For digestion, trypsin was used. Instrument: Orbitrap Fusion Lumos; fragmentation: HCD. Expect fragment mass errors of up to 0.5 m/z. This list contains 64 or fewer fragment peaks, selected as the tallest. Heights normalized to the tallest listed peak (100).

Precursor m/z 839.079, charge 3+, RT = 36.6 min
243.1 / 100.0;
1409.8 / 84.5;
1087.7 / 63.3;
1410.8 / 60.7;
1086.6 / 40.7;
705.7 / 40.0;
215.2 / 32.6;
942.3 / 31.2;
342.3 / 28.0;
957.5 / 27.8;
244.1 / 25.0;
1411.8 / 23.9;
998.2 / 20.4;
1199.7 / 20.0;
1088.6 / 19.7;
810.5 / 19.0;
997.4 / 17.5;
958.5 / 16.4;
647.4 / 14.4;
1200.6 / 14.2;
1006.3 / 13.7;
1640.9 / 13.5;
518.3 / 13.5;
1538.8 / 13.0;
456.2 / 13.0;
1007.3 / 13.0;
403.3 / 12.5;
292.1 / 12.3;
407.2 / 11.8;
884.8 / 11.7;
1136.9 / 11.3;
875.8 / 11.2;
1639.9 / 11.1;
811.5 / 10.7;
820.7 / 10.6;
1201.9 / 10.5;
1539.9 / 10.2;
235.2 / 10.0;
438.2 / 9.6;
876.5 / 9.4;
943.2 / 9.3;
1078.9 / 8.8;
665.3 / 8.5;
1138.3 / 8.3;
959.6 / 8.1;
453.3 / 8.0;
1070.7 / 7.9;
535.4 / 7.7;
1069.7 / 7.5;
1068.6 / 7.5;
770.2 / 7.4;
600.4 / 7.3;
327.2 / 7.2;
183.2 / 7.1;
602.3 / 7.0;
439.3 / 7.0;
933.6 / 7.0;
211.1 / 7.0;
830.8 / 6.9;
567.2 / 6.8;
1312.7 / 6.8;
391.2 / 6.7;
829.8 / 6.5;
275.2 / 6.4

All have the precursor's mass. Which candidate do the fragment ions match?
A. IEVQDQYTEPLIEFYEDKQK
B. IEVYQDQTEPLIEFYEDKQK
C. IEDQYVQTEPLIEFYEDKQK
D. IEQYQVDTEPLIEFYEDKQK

Result: B, IEVYQDQTEPLIEFYEDKQK. Tally of matched b and y ions: 22 for A, 25 for B, 22 for C and 20 for D.

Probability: 0.99
Peak annotations: 215.2 = a2, 243.1 = b2, 275.2 = y2, 342.3 = b3, 403.3 = y3, 518.3 = y4, 600.4 = y9 2+, 602.3 = b10 2+, 647.4 = y5, 705.7 = y11 2+, 770.2 = y12 2+, 810.5 = y6, 811.5 = y6 isotope, 820.7 = y13 2+, 876.5 = b7, 884.8 = y14 2+, 942.3 = y15 2+, 957.5 = y7, 958.5 = y7 isotope, 1006.3 = y16 2+, 1068.6 = y8-H2O, 1086.6 = y8, 1087.7 = y17 2+, 1199.7 = y9, 1200.6 = y9 isotope, 1201.9 = y19 2+, 1312.7 = y10, 1409.8 = y11, 1410.8 = y11 isotope, 1538.8 = y12, 1539.9 = y12 isotope, 1639.9 = y13, 1640.9 = y13 isotope